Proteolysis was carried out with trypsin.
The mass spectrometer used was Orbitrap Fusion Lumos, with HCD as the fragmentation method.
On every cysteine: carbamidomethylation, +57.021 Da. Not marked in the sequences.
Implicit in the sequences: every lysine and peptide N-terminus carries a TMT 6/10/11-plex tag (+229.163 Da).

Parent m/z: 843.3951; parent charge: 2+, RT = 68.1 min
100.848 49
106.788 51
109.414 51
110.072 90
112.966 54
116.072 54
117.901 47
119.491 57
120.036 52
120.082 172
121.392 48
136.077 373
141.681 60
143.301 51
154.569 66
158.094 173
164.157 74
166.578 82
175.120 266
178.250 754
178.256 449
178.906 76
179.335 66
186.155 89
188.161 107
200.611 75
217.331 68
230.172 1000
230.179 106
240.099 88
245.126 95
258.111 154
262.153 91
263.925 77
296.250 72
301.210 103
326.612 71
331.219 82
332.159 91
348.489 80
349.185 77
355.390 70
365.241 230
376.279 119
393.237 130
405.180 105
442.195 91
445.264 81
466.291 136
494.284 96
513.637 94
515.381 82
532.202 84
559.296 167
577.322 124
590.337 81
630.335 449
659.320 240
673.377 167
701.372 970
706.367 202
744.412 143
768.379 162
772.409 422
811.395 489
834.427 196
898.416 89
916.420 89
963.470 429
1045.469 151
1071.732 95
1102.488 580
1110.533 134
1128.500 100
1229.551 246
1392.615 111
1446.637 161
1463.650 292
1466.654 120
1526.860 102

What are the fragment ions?
175.120 (y(1)); 262.153 (y(2)); 349.185 (y(3)); 659.320 (y(5)); 916.420 (y(7)); 1045.469 (y(8)); 393.237 (b(1)); 494.284 (b(2)); 898.416 (b(5)); 158.094 (y(1)-NH3); 245.126 (y(2)-NH3); 332.159 (y(3)-NH3); 1128.500 (y(9)-CH4SO); 1229.551 (y(10)-CH4SO); 577.322 (b(3)-CH4SO); 706.367 (b(4)-CH4SO); 834.427 (b(5)-CH4SO); 963.470 (b(6)-CH4SO); 1110.533 (b(7)-CH4SO); 365.241 (a(1)); 466.291 (a(2)); 811.395 (precursor-CH4SO^2); 120.082 (F immonium); 136.077 (Y immonium); 230.172 (tag ion)

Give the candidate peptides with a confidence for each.
YTM[Oxidation]EQEFYSSR
Probability correct: 99%

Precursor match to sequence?
Against the calculated m/z of 843.3876, the error is +8.9 ppm.

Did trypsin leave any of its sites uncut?
No missed sites.